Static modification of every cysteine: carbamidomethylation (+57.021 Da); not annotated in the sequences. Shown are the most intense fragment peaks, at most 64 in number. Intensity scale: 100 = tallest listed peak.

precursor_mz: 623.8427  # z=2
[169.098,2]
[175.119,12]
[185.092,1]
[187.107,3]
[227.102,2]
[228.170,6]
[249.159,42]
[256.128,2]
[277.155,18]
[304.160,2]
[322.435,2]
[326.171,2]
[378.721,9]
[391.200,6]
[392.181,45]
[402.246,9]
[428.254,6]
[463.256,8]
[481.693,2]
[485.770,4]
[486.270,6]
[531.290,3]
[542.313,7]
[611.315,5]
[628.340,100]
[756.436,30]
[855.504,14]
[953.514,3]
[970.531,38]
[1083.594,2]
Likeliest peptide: YLDVKPEVQR
Reliability: 0.99
Modifications: none | Molecular formula: C56H91N15O17 | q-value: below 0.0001 | Measured neutral mass: 1245.671 Da | Order not shown by the fragments: V8-Q9
Ion assignments:
* 175.119 = y1
* 402.246 = y3
* 531.290 = y4
* 628.340 = y5
* 756.436 = y6
* 378.721 = y6^2+
* 855.504 = y7
* 428.254 = y7^2+
* 970.531 = y8
* 485.770 = y8^2+
* 542.313 = y9^2+
* 277.155 = b2
* 392.181 = b3
* 611.315 = y5-NH3
* 249.159 = a2
* 227.102 = PE internal
* 228.170 = VK internal
* 326.171 = PEV internal

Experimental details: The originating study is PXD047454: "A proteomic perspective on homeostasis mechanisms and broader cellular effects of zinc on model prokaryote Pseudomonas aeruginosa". The sample was taken from Pseudomonas aeruginosa PAO1. Recorded for this sample: material: cells; medium: M9 minimal medium; time: 16 h (mid-log phase). Enzyme used for proteolysis: trypsin. These spectra were measured on Q Exactive.